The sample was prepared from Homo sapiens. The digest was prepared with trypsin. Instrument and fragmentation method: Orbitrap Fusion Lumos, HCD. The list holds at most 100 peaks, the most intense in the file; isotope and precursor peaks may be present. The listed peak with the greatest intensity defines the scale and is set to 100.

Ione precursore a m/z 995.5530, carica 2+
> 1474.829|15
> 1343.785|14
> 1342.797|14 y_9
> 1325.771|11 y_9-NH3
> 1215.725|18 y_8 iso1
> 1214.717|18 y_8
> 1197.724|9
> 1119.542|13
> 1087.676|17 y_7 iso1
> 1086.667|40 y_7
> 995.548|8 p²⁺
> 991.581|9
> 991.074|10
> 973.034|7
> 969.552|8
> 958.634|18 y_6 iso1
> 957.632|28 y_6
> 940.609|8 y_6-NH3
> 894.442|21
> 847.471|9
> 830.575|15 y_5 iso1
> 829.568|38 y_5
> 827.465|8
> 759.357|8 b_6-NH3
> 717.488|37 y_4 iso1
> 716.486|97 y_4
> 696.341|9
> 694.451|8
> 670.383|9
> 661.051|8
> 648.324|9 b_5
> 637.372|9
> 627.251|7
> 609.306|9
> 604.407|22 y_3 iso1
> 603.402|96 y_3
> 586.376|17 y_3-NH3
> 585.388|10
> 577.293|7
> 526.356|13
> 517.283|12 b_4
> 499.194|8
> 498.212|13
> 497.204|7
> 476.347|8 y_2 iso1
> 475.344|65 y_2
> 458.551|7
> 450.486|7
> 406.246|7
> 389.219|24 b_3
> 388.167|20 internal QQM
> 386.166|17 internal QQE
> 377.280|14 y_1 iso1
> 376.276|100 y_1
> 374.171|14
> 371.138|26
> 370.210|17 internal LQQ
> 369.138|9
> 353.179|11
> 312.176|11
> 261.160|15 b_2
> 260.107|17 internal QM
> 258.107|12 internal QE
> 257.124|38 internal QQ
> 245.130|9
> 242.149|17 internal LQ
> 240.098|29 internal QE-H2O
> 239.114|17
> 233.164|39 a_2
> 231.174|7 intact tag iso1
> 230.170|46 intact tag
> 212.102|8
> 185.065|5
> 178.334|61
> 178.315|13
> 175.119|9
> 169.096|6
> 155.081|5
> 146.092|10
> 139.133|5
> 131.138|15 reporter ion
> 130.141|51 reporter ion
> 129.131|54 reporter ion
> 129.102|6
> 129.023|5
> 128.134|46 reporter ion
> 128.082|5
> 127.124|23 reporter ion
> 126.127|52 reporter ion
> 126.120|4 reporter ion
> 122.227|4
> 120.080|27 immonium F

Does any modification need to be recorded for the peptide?
Yes, it bears a TMT 6/10/11-plex tag on K14.

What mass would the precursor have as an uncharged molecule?
Multiplying (m/z − 1.00728) by 2 gives a neutral mass of 1989.091 Da.

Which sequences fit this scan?
* FLQQMQQEQIIQVK(tmt) | 0.99

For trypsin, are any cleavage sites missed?
It has none.

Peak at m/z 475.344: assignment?
m/z 475.344 is assigned as y_2, that is, the last 2 residues (VK), charge 1+.

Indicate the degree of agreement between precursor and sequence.
The theoretical m/z is 995.5533, which gives an error of -0.3 ppm.

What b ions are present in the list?
b2, b3, b4 and b5.